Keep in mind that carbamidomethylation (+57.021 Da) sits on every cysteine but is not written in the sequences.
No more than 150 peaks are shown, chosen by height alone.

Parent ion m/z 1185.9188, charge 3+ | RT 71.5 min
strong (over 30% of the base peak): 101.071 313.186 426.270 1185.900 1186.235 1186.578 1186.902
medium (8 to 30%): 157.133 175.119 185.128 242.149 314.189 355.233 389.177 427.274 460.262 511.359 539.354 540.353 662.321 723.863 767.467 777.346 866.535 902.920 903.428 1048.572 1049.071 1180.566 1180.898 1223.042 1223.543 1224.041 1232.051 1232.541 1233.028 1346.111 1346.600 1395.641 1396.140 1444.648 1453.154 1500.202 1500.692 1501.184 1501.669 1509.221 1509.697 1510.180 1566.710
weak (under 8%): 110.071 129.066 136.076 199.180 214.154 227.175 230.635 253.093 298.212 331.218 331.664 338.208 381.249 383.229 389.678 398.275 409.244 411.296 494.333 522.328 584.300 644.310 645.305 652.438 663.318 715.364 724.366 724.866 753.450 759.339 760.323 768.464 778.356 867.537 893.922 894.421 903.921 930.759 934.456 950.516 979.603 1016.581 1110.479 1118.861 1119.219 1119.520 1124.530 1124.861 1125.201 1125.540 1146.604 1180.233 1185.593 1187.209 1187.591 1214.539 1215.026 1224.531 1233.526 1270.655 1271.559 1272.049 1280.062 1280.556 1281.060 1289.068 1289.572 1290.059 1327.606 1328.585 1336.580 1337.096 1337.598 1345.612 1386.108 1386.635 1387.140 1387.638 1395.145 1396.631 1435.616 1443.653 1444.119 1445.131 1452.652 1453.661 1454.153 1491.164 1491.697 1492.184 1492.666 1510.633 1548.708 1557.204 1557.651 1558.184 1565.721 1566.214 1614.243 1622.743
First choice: ALQLILDVLNPETSEDENDRVVVTDDSDERR (secure, 99%)
Modifications: none
Formula: C147H243N43O59
Calculated monoisotopic mass: 3554.7336 Da
Precursor mass error: +0.3 ppm
Share of listed intensity explained: 59%
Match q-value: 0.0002
Protein: Myb-binding protein 1A (MYBBP1A, Q9BQG0)
Position in protein: 685-715
Protein's organism: Homo sapiens
Precursor neutral mass: 3554.735 Da
Labelled peaks:
  313.186 b(3)
  426.270 b(4)
  101.071 Imm-Q
  175.119 y(1)
  539.354 b(5)
  185.128 b(2)
  242.149 internal LQ
  460.262 y(3)
  157.133 a(2)
  662.321 y(5)
  777.346 y(6)
  314.189 b(3) isotope
  427.274 b(4) isotope
  1501.184 y(26)-H2O++ 2nd isotope
  1500.692 y(26)-H2O++ isotope
  1232.051 y(21)++
  1180.566 parent-NH3+++ isotope
  1395.641 y(24)++ isotope
  355.233 internal LQL
  1453.154 y(25)++ isotope
  902.920 y(15)++
  767.467 b(7)
  1223.543 y(21)-H2O++ isotope
  1180.898 parent-NH3+++ 2nd isotope
  723.863 y(12)++
  866.535 b(8)
  903.428 y(15)++ isotope
  1346.111 y(23)++ isotope
  1223.042 y(21)-H2O++
  389.177 y(6)++
  1224.041 y(21)-H2O++ 2nd isotope
  540.353 b(5) isotope
  1566.710 y(27)++ 2nd isotope
  1500.202 y(26)-H2O++
  511.359 a(5)
  1396.140 y(24)++ 2nd isotope
  331.664 y(5)++
  894.421 y(15)-H2O++ isotope
  1280.556 y(22)-H2O++ isotope
  1453.661 y(25)++ 2nd isotope
  1566.214 y(27)++ isotope
  759.339 y(6)-H2O
  652.438 b(6)
  1345.612 y(23)++
  1395.145 y(24)++
  893.922 y(15)-H2O++
  644.310 y(5)-H2O
  1386.635 y(24)-NH3++
  1289.068 y(22)++
  398.275 a(4)
  331.218 y(2)
  1337.096 y(23)-NH3++
  1289.572 y(22)++ isotope
  1337.598 y(23)-NH3++ isotope
  1387.140 y(24)-NH3++ isotope
  1452.652 y(25)++
  409.244 b(4)-NH3
  1387.638 y(24)-NH3++ 2nd isotope
  1280.062 y(22)-H2O++
  1281.060 y(22)-H2O++ 2nd isotope
  522.328 b(5)-NH3
  1443.653 y(25)-H2O++
  867.537 b(8) isotope
  1565.721 y(27)++
  227.175 internal LI
  1454.153 y(25)++ 3rd isotope
  214.154 internal LQ-CO
  1180.233 parent-NH3+++
  760.323 y(6)-NH3
  724.366 y(12)++ isotope
  1110.479 y(19)-NH3++
  298.212 internal VVV
  389.678 y(6)++ isotope
  768.464 b(7) isotope
  230.635 y(3)++
  199.180 internal LI-CO
  1396.631 y(24)++ 3rd isotope
  724.866 y(12)++ 2nd isotope

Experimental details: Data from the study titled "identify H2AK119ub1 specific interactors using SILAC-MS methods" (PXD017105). Sample from Homo sapiens. Recorded for this sample: strain: HEK293T; material: nuclear extract pull-down; extract: mononucleosome pull-down, in-gel digest; bait: H2AK119ub1 mononucleosome and unmodified H2A mononucleosome mixed. Protease for the digest: trypsin. Fragment spectra were generated by HCD and measured on Q Exactive.